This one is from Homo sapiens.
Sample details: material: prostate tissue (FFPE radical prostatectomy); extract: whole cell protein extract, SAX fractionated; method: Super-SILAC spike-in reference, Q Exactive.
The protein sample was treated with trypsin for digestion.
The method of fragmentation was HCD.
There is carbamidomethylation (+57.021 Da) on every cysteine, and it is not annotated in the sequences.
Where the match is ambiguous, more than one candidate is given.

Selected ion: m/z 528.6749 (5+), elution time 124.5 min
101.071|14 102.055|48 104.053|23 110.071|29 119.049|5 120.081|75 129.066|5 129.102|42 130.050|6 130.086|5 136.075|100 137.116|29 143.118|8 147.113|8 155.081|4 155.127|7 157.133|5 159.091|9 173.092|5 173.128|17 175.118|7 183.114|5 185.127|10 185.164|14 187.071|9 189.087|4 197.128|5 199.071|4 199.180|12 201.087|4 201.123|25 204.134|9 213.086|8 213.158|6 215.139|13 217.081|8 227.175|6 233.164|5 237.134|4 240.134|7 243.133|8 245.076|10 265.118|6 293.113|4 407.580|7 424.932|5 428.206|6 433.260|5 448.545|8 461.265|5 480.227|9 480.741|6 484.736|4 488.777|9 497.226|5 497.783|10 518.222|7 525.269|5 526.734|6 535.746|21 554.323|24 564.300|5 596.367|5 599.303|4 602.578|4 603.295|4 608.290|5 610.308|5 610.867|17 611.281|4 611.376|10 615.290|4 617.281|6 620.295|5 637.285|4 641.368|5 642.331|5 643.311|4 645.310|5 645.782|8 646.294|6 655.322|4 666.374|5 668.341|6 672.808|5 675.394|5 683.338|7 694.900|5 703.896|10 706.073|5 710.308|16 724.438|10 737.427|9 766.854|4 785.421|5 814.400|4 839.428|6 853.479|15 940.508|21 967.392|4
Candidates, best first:
  DERKNPDSQYGELIEKYIKEGK (firm, 99%)
Modifications: none | Theoretical neutral mass: 2638.3239 Da | Error: +5.4 ppm | Matched intensity: 43% | From protein: UMP-CMP kinase (CMPK1, P30085) | Species: Homo sapiens | Residues the ladder does not order: D1-E2, R3-N5, P6-D7, S8-Q9, Y17-I18, K19-E20
Ion assignments:
147.113: y1
204.134: y2
461.265: y4
737.427: y6
433.260: y7^2+
497.783: y8^2+
554.323: y9^2+
610.867: y10^2+
407.580: y10^3+
675.394: y11^2+
703.896: y12^2+
785.421: y13^2+
245.076: b2
643.311: b5
428.206: b7^2+
535.746: b9^2+
617.281: b10^2+
645.782: b11^2+
710.308: b12^2+
766.854: b13^2+
129.102: y1-H2O
130.086: y1-NH3
488.777: y8-H2O^2+
666.374: y11-H2O^2+
694.900: y12-H2O^2+
526.734: b9-H2O^2+
637.285: b11-NH3^2+
814.400: b14-H2O^2+
217.081: a2
525.269: precursor-NH3^5+
101.071: imm. Q
102.055: imm. E
136.075: imm. Y